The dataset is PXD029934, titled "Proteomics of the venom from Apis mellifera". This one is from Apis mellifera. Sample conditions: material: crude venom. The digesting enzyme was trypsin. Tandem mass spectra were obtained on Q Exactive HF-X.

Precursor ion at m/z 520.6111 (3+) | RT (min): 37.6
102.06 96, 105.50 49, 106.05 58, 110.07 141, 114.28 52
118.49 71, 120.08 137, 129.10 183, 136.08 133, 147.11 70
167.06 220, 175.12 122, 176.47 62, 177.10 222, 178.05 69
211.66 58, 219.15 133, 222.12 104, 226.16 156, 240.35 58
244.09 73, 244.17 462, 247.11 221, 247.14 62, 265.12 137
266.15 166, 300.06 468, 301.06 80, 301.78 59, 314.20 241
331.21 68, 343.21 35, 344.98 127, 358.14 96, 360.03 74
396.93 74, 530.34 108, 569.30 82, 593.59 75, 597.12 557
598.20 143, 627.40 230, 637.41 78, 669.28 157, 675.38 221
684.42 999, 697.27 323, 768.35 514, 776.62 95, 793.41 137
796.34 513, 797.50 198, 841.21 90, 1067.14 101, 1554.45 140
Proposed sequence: EYLNNELGPAVK[Carbamidomethyl]R (prob. 0.40)
Measured neutral mass: 1558.811 Da
Matched peaks: y(6)+ = 684.42, y(5)++ = 314.20, y(5)+ = 627.40, y(7)+ = 797.50, a(2)+ = 265.12, Y immonium = 136.08, y(1)+ = 175.12, y(4)+ = 530.34, int(NNE) = 358.14, a(1)+ = 102.06, y(10)-NH3++ = 569.30, y(2)-NH3+ = 343.21